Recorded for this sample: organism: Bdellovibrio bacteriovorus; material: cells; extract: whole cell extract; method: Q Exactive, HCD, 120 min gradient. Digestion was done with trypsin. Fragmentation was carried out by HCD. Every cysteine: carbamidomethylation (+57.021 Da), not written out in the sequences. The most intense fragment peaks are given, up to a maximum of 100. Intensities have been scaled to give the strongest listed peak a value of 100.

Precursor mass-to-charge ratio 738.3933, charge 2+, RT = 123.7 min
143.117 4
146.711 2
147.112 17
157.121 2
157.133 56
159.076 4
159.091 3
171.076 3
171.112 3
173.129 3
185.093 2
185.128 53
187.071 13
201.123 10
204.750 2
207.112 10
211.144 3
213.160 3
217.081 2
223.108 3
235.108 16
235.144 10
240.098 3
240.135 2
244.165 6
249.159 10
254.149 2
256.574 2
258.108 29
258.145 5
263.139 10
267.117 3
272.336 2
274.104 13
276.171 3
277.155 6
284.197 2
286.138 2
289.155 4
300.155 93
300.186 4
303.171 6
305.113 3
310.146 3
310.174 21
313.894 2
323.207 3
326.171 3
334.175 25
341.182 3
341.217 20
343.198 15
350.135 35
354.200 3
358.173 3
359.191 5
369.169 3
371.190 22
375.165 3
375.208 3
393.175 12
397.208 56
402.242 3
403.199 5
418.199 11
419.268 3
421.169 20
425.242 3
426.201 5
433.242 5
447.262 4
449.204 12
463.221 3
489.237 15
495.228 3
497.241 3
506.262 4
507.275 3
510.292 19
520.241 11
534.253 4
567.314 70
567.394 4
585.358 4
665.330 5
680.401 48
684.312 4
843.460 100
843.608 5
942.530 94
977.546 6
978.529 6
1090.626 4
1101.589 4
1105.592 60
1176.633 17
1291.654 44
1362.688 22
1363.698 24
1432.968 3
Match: IADAYVYLGLSYK
Estimated probability: 0.99
PTMs: none
Precursor mass error: +0.9 ppm
Bond coverage: 12 of 12
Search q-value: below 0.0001
Protein match: O-linked GlcNAc transferase (B9G79_00515, A0A1Z3N3U7)
Protein positions: 309-321
Species: Bdellovibrio bacteriovorus
Neutral mass: 1474.772 Da
Order not fixed by the main ion series: none
Peak assignments: 143.117 internal LG-28, 147.112 y_1, 157.133 a_2, 159.076 internal AD-28, 171.112 internal LG, 173.129 internal LS-28, 185.128 b_2, 187.071 internal AD, 201.123 internal LS, 207.112 internal AY-28, 235.108 internal AY, 235.144 internal YV-28, 240.135 internal GLS-18, 249.159 internal YL-28, 258.108 internal ADA, 258.145 internal GLS, 263.139 internal YV, 277.155 internal YL, 284.197 internal LGL, 300.155 b_3, 310.174 y_2, 334.175 internal AYV, 343.198 a_4, 350.135 internal DAY, 371.190 b_4, 397.208 y_3, 421.169 internal ADAY, 426.201 internal YVY, 433.242 internal VYLG, 447.262 internal YLGL, 449.204 internal DAYV, 497.241 internal AYVY, 506.262 a_5, 510.292 y_4, 534.253 b_5, 567.314 y_5, 680.401 y_6, 843.460 y_7, 942.530 y_8, 1105.592 y_9, 1176.633 y_10, 1291.654 y_11, 1362.688 y_12, 1363.698 y_12 isotope